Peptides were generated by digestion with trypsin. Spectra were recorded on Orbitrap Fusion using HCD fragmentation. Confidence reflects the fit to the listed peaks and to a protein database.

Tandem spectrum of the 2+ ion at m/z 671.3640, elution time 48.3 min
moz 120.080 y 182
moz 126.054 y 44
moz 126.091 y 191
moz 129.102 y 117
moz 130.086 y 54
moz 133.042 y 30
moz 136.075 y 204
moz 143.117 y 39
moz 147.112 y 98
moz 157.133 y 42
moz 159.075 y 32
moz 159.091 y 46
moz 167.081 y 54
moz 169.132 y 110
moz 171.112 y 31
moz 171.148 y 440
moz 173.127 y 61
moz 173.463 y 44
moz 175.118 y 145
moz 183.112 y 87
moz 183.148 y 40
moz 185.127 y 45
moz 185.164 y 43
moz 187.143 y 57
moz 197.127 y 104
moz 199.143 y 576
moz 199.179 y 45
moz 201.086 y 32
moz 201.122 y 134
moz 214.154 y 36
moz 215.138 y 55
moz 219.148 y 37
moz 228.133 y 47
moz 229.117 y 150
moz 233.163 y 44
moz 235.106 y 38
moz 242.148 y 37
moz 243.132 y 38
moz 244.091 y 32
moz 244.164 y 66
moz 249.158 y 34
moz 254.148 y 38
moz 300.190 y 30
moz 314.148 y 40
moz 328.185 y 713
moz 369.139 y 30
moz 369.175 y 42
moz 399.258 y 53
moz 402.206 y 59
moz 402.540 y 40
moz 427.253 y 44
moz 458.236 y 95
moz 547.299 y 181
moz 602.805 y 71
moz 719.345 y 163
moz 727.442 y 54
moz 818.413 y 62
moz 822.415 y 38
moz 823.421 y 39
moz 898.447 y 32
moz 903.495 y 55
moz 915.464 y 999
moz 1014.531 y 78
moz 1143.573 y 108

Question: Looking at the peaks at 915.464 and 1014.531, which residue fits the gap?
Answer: Peak-to-peak difference 99.067; matches valine (V), residue mass 99.068.

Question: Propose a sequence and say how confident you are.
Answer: VVEVPVGDAMLGR (high, 99%)

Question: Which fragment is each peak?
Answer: 915.464 y9 | 328.185 b3 | 199.143 b2 | 171.148 a2 | 547.299 y5 | 719.345 y7 | 229.117 internal VE | 175.118 y1 | 201.122 internal VE-CO | 169.132 internal VP-CO | 1143.573 y11 | 197.127 internal VP | 458.236 y9++ | 1014.531 y10 | 818.413 y8 | 399.258 a4 | 427.253 b4 | 369.175 internal PVGD | 143.117 internal LG-CO | 254.148 internal PVG | 244.091 internal GDA | 898.447 y9-NH3 | 171.112 internal LG | 300.190 a3

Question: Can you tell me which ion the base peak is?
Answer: Ion y9 is the peak at m/z 915.464: the last 9 residues (PVGDAMLGR), charge 1+.